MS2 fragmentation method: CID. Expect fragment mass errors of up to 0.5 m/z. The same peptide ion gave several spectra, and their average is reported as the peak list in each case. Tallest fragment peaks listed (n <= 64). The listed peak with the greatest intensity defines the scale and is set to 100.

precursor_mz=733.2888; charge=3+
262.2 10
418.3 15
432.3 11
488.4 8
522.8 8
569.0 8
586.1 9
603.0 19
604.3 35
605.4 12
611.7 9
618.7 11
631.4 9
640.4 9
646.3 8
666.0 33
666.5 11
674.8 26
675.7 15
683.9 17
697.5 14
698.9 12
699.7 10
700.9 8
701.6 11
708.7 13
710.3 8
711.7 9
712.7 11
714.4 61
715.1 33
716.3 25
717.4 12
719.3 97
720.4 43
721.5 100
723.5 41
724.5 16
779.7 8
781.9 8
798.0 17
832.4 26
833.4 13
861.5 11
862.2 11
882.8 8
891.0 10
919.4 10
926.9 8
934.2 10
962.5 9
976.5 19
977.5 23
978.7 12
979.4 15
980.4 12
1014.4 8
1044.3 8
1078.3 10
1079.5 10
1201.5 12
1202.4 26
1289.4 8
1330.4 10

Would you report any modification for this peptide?
Yes, carbamidomethylation on C5, carbamidomethylation on C7 and carbamidomethylation on C9.

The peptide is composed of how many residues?
It has 18 residues.

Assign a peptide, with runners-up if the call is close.
EDTMC[+57.0215]HC[+57.0215]QC[+57.0215]GSIDWTAAR (99%)

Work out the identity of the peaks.
y6 (719.3); y6 M+1 (720.4); y5 (604.3); b11-H2O^2 (674.8); y7 (832.4); y16^2 (977.5); y9 (976.5); b11^2 (683.9); b13^2 (798.0); y4 (418.3); y7 M+1 (833.4); y5 M+1 (605.4); y12^2 (712.7); y14^2 (861.5); y8 (919.4); b7 (934.2); b14^2 (891.0); b9^2 (611.7); b10^2 (640.4); b10-H2O^2 (631.4); b8-H2O (1044.3); y15^2 (926.9)

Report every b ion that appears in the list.
b7, b9, b10, b11, b13 and b14.

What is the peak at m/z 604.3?
m/z 604.3: y5, the last 5 residues (WTAAR), charge 1+.